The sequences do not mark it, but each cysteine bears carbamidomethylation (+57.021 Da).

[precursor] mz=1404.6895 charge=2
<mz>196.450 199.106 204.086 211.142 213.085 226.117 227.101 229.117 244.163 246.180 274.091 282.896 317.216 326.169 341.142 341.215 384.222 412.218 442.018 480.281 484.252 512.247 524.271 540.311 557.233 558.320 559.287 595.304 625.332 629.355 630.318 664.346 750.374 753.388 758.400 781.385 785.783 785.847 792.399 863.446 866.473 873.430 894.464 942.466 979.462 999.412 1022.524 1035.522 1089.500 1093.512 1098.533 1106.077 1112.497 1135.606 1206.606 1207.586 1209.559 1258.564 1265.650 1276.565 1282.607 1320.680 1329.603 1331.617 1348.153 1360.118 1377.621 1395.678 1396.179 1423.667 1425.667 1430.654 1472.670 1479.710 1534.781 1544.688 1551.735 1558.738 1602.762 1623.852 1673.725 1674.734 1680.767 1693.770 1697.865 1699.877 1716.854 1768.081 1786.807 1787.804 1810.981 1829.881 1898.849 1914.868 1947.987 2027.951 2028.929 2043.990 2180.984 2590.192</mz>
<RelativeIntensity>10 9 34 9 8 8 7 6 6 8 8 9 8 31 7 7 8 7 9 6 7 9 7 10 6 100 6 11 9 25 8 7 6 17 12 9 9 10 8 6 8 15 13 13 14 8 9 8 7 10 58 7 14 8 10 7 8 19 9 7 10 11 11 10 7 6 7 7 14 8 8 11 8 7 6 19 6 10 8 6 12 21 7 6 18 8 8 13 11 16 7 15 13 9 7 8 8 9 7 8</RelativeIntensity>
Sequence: APTPLDWLQLENTACPQDEAPGSGLK (prob. 0.90)
Formula: C122H190N32O42S
Theoretical neutral mass: 2807.3436 Da
Mass error: +7.4 ppm
Matched intensity: 49%
Backbone bonds with an ion: 16 of 25
Protein's organism: Sparus aurata
Measured neutral mass: 2807.364 Da
Peaks accounted for: int. APG = 226.12, y3 = 317.22, int. PLD = 326.17, int. PQD = 341.14, int. PGSGL = 412.22, b5 = 480.28, int. PLDW = 512.25, int. PTPLD = 524.27, y6-18 = 540.31, y6 = 558.32, b6 = 595.30, int. PLDWL = 625.33, y7 = 629.36, a7 = 753.39, y8 = 758.40, b7 = 781.39, a8 = 866.47, y9 = 873.43, b8 = 894.46, b9 = 1022.52, y11 = 1098.53, b10 = 1135.61, y12 = 1258.56, y13 = 1329.60, p-18^2 = 1395.68, p-18^2 13C = 1396.18, y14 = 1430.65, y15 = 1544.69, y16 = 1673.73, y16 13C = 1674.73, b15-17 = 1693.77, y17 = 1786.81, y17 13C = 1787.80, y18 = 1914.87, y19 = 2027.95

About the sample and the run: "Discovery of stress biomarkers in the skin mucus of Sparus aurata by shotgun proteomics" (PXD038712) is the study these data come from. organism=Sparus aurata. The sample: material: skin mucus; treatment: hypoxia. The sample was digested using trypsin. Data acquired on Q Exactive.